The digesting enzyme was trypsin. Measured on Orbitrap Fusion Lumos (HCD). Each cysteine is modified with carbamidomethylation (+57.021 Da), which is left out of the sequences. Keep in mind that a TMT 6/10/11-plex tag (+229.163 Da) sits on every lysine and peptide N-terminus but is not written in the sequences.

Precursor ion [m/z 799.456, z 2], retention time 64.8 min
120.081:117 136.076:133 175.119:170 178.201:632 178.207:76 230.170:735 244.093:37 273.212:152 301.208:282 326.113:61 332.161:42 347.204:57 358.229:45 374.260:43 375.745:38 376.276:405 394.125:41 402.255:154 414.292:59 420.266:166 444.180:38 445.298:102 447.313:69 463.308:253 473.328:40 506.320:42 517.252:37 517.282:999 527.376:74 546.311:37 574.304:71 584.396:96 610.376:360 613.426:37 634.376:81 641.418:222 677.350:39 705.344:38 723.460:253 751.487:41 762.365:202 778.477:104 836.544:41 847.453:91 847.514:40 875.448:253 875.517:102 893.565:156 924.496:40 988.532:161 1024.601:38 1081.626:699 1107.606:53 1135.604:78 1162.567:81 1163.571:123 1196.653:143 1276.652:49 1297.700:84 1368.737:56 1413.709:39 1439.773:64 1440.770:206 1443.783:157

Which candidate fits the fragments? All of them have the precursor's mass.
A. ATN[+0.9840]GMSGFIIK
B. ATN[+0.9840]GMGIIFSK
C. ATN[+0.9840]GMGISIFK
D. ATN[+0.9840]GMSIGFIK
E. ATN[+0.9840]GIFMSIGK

B: ATN[+0.9840]GMGIIFSK. Matched b and y ions by option: 11 for A, 19 for B, 15 for C, 11 for D and 9 for E.

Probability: 0.99
Peak annotations: y1 +K 376.28; y2 +S 463.31; y3 +F 610.38; y4 +I 723.46; y5 +I 836.54; y6 +G 893.57; y7 +M 1024.60; y8 +G 1081.63; y9 +N[+0.9840] 1196.65; y10 +T 1297.70; b1 +A 301.21; b2 +T 402.26; b3 +N[+0.9840] 517.28; b4 +G 574.30; b5 +M 705.34; b6 +G 762.37; b7 +I 875.45; b8 +I 988.53; b9 +F 1135.60; y2-18 445.30; a1 273.21; a2 374.26; a4 546.31; a5 677.35; a7 847.45; a9 1107.61; imm F 120.08; cleaved tag 230.17